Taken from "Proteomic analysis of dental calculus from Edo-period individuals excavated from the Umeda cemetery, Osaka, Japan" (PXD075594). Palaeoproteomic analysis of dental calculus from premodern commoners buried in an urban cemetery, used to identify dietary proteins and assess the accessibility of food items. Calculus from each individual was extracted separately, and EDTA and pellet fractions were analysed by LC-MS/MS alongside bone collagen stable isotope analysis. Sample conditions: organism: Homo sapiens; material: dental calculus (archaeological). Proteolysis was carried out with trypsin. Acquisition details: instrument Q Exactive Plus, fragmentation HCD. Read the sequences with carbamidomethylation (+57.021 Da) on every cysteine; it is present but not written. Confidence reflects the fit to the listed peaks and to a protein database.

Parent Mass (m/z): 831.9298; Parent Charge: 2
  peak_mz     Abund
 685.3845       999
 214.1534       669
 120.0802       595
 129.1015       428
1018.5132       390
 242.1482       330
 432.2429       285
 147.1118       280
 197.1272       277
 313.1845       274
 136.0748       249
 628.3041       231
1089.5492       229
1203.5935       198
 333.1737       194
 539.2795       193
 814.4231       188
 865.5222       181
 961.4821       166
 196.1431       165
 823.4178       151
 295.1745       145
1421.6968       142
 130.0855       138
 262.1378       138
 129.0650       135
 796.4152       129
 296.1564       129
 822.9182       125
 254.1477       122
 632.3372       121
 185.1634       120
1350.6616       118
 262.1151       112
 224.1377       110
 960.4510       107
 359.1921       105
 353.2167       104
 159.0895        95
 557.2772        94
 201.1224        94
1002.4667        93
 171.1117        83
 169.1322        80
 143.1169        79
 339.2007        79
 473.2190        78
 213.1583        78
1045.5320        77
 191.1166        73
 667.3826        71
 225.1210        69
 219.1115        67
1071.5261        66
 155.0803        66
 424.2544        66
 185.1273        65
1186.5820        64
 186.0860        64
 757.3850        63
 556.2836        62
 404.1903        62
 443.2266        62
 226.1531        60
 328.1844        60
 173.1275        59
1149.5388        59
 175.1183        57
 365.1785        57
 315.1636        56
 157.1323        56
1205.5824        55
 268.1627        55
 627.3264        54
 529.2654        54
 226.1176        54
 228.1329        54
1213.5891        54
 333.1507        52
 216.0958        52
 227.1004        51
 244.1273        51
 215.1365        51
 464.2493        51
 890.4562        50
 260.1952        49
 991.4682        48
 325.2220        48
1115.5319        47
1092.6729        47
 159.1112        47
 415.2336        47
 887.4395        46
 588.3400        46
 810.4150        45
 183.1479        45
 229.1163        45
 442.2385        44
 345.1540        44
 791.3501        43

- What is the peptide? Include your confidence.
    QIAFNAGFEPGVVADK - 99%

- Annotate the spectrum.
  immonium F	120.0802
int(AG)	129.0650
y1-18	129.1015
y1-17	130.0855
int(VA-28)	143.1169
y1	147.1118
int(PG)	155.0803
int(IA-28)	157.1323
int(VA)	171.1117
int(IA)	185.1273
int(NA)	186.0860
int(AF-28)	191.1166
a2	214.1534
int(AF)	219.1115
b2-18	224.1377
b2-17	225.1210
int(EP)	227.1004
b2	242.1482
y2-18	244.1273
int(PGV)	254.1477
int(FN)	262.1151
y2	262.1378
b3-18	295.1745
b3-17	296.1564
b3	313.1845
y3-18	315.1636
int(AFN)	333.1507
y3	333.1737
int(PGVV)	353.2167
int(AFNA)	404.1903
int(PGVVA)	424.2544
y4	432.2429
b4-18	442.2385
b4-17	443.2266
int(PGVVAD)	539.2795
b5-18	556.2836
b6-18	627.3264
b6-17	628.3041
y7	685.3845
y8-18	796.4152
y8	814.4231
prec-18^2	822.9182
prec-18^2 13C	823.4178
b9-18	960.4510
y10	1018.5132
y11	1089.5492
y12	1203.5935
b12-18	1213.5891
y13	1350.6616
y14	1421.6968

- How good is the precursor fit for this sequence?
  Expected m/z 831.9279; deviation +2.2 ppm.

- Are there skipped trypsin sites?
  The peptide contains none.

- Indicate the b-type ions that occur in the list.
  b2 and b3.

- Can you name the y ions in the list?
  y1, y2, y3, y4, y7, y8, y10, y11, y12, y13 and y14.